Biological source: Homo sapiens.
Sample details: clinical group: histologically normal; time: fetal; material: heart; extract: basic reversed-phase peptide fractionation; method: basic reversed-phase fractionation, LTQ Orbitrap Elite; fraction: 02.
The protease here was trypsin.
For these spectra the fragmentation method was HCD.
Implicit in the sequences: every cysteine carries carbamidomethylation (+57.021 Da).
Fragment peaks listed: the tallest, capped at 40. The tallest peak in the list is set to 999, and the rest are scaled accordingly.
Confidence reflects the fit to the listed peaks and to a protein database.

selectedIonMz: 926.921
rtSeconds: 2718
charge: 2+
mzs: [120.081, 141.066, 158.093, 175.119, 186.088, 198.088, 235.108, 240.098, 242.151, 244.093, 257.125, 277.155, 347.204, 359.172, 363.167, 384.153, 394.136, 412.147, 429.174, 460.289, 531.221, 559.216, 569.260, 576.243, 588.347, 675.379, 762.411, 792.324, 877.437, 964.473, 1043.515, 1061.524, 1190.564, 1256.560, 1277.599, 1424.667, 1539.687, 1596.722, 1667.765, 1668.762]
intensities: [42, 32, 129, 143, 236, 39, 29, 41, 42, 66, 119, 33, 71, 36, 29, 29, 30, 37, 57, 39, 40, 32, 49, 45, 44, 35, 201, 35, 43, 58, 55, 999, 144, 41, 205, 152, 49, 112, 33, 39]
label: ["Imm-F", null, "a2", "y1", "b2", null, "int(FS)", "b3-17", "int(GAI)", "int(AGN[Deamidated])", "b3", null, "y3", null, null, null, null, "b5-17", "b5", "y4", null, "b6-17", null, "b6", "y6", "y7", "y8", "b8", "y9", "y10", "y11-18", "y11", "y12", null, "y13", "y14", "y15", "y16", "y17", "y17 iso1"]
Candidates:
1) NAAGN[Deamidated]FSEPSDSSGAITAR (0.99)
Calculated mass: 1851.8235 Da
Cleavages seen: 15 of 18
Source protein: Titin (TTN, Q8WZ42)
Location: 25608-25626
Protein's organism: Homo sapiens